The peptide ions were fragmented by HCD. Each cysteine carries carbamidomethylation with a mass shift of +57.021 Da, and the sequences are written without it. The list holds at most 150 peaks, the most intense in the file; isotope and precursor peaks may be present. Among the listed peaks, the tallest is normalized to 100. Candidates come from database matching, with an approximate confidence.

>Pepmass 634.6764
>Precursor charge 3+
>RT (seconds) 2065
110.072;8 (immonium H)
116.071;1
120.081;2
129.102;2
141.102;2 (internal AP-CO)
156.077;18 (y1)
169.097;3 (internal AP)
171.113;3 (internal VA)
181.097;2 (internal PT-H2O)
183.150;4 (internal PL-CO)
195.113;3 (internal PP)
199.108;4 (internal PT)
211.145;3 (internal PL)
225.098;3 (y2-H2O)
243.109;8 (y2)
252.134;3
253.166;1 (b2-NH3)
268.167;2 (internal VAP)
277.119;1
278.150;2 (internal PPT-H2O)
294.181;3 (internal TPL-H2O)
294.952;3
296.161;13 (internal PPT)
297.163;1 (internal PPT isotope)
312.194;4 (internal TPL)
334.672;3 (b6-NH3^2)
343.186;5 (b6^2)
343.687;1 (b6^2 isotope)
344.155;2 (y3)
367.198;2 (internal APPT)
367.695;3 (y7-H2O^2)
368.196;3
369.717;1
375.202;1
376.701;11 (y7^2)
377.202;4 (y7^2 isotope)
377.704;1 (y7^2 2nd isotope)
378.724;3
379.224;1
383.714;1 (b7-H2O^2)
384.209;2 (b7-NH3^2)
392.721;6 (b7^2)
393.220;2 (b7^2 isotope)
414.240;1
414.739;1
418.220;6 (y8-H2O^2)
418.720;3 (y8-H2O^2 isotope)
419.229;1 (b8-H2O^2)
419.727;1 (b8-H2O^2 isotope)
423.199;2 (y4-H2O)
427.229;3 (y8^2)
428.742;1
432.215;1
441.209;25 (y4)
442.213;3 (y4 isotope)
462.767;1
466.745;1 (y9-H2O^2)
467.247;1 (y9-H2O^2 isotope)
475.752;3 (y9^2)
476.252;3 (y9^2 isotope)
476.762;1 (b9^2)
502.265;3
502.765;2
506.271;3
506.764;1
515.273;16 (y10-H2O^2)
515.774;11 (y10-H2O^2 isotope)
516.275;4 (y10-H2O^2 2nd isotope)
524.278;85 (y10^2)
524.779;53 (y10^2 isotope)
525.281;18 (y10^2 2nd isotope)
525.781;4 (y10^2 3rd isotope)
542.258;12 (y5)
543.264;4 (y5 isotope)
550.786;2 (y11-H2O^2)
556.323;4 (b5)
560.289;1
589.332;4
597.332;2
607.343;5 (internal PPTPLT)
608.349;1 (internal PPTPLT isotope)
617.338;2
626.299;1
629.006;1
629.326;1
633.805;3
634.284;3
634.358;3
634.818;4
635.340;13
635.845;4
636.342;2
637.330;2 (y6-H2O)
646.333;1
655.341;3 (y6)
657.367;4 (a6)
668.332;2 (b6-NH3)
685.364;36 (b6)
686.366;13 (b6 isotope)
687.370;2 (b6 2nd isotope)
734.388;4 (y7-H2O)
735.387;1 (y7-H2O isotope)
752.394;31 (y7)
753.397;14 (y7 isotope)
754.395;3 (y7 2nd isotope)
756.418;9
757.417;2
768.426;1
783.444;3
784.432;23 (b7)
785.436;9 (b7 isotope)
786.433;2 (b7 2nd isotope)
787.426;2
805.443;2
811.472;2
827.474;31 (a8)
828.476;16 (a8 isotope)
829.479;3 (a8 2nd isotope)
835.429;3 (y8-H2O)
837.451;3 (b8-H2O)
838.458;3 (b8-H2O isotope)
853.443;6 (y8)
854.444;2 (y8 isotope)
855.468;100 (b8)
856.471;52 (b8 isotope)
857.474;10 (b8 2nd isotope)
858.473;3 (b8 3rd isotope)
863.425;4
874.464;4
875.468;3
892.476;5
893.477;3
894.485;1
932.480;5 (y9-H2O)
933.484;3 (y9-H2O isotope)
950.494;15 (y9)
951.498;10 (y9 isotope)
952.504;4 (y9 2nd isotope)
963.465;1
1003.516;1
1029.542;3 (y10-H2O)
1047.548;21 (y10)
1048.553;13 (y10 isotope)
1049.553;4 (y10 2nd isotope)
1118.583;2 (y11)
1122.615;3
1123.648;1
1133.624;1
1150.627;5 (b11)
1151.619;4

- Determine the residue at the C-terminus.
  It is histidine (H).

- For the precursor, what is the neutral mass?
  The m/z less the proton mass (1.00728), all multiplied by 3, is 1901.007 Da.

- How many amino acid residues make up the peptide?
  Number of residues: 18.

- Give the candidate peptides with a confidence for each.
  1. LRGTQEVAPPTPLTPTSH [0.99]

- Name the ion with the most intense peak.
  Identity of m/z 855.468: b8 - the first 8 residues (LRGTQEVA), charge 1+.

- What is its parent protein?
  Casein kinase I isoform delta (CSNK1D, P48730), residues 334 to 351.

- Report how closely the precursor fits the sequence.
  By calculation the m/z is 634.6742, which means an error of +3.5 ppm.

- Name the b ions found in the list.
  b5, b6, b7, b8, b9 and b11.